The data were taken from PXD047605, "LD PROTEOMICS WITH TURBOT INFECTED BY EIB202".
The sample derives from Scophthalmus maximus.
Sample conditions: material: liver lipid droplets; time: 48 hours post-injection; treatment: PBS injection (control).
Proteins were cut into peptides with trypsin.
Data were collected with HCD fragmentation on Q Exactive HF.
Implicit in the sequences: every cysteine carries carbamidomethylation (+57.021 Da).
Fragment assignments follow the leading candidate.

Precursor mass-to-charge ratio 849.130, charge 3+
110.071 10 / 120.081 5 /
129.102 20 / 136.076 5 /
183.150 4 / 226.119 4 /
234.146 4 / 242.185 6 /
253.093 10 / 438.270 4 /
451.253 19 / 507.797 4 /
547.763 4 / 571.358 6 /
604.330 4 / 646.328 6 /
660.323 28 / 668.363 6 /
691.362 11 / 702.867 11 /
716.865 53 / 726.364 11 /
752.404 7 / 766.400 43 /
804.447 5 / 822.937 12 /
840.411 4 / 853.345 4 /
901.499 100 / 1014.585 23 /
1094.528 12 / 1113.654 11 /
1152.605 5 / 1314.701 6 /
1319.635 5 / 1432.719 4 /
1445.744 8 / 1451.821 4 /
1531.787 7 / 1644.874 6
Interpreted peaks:
234.146  y(2)
604.330  y(6)
691.362  y(7)
804.447  y(8)
901.499  y(9)
451.253  y(9)^2
1014.585  y(10)
507.797  y(10)^2
1113.654  y(11)
1152.605  y(22)^2
242.185  b(2)
1094.528  b(9)
547.763  b(9)^2
1319.635  b(12)
660.323  b(12)^2
1432.719  b(13)
716.865  b(13)^2
1531.787  b(14)
766.400  b(14)^2
1644.874  b(15)
822.937  b(15)^2
129.102  y(1)-H2O
226.119  int. PGA
253.093  int. HD
438.270  int. PGALV
110.071  immonium H
Rank 1: IKEWVDAHDPGALVIPLSGALESK, 90%
Formula: C116H185N29O35 | Calculated monoisotopic mass: 2544.3588 Da | Matched intensity: 82% | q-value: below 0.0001 | Order taken from the database: I1-K2, E3-D9, P10-A12, G19-E22, S23-K24